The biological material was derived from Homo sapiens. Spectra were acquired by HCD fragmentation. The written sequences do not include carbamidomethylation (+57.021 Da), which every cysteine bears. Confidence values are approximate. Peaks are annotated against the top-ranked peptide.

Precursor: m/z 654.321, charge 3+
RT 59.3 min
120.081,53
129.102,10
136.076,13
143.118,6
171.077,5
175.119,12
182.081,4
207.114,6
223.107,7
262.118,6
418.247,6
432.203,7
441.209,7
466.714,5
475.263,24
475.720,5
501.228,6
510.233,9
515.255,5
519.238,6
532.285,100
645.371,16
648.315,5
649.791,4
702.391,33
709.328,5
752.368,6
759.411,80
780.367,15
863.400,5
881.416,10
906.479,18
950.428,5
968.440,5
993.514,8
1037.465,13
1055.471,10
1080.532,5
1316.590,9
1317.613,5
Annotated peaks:
120.081 → F immonium
136.076 → Y immonium
175.119 → y1
223.107 → a2
262.118 → int. FGG
418.247 → y4
432.203 → b8-H2O++
441.209 → b8++
475.263 → y5
475.720 → b9-H2O++
515.255 → y6-NH3
519.238 → b10-H2O++
532.285 → y6
645.371 → y7
648.315 → p-H2O+++
649.791 → b13-H2O++
702.391 → y8
709.328 → b6
752.368 → a7
759.411 → y9
780.367 → b7
863.400 → b8-H2O
881.416 → b8
906.479 → y10
950.428 → b9-H2O
968.440 → b9
993.514 → y11
1037.465 → b10-H2O
1055.471 → b10
1080.532 → y12
1316.590 → b13
Best match: SYRQSSATSSFGGLGGGSVR
Match confidence: 99%
Mods: none; Molecular formula: C81H129N27O30; Monoisotopic mass: 1959.9399 Da; Source protein: Keratin, type I cytoskeletal 19 (KRT19, P08727); Residues the ladder does not order: S1-S6, G17-V19